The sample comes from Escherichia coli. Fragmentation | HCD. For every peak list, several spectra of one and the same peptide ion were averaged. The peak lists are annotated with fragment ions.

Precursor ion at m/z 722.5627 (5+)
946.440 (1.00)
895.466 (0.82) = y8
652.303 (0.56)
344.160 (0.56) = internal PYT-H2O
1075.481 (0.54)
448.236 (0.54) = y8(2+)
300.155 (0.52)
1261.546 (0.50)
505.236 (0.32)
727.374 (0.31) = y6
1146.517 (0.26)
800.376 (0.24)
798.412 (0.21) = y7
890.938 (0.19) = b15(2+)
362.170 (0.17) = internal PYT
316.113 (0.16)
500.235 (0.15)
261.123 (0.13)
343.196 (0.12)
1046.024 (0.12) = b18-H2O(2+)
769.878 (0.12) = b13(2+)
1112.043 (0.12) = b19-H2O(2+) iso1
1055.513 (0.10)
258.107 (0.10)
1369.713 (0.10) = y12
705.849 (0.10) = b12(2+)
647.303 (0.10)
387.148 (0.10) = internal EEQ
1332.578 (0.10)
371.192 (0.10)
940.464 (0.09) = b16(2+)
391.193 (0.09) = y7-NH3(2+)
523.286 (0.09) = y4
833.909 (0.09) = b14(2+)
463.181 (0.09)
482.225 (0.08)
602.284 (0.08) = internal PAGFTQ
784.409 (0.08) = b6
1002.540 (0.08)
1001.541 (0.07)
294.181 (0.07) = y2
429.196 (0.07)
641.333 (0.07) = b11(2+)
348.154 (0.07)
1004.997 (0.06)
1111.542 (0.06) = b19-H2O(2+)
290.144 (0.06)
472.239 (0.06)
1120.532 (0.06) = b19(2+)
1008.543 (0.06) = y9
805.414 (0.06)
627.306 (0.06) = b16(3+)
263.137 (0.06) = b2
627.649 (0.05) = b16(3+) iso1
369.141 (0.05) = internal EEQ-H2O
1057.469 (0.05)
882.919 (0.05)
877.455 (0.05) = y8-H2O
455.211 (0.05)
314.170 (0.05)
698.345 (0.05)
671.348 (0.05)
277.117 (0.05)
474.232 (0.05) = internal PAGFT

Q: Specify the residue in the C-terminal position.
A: It is lysine (K).

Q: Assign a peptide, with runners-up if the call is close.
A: YVEVHRPLSAEEQQNVQTMPYTLPAGFTQFK
Posterior probability: 0.99